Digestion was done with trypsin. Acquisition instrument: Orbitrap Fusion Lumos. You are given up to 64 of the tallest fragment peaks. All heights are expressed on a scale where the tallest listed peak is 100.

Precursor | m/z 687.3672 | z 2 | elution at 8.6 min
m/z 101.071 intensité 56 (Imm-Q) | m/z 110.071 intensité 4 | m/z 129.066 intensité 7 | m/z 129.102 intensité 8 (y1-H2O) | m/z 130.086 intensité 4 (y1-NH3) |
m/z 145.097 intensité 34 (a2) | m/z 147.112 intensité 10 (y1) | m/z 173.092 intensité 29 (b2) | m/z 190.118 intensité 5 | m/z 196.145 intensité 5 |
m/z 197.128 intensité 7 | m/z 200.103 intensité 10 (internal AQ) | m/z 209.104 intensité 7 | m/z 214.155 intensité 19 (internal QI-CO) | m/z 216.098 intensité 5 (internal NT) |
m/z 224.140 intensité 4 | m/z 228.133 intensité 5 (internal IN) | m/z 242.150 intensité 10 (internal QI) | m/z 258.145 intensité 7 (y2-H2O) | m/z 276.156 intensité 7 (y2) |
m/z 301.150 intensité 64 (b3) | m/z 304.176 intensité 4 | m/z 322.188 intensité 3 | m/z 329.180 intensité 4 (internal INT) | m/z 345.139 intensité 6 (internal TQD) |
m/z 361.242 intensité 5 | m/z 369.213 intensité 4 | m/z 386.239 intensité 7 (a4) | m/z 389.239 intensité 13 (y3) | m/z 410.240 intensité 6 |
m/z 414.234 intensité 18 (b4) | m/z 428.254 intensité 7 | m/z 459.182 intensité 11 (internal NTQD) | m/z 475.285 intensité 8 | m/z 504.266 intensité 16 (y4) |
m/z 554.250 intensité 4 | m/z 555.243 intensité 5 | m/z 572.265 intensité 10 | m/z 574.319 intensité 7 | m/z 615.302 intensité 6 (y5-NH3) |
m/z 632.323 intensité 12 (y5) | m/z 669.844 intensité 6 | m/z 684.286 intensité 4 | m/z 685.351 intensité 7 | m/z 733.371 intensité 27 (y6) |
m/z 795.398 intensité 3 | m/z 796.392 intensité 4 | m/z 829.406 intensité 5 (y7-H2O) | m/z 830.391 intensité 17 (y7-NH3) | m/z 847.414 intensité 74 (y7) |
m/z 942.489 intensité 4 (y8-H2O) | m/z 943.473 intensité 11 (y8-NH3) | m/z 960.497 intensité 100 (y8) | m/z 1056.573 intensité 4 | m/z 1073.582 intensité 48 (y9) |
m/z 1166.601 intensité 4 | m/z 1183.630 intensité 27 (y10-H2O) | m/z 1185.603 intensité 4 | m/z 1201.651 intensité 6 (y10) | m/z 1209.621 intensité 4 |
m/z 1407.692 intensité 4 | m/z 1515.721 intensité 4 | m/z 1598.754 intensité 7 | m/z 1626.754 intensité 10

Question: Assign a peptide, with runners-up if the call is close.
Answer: TAQIINTQDLEK, 0.99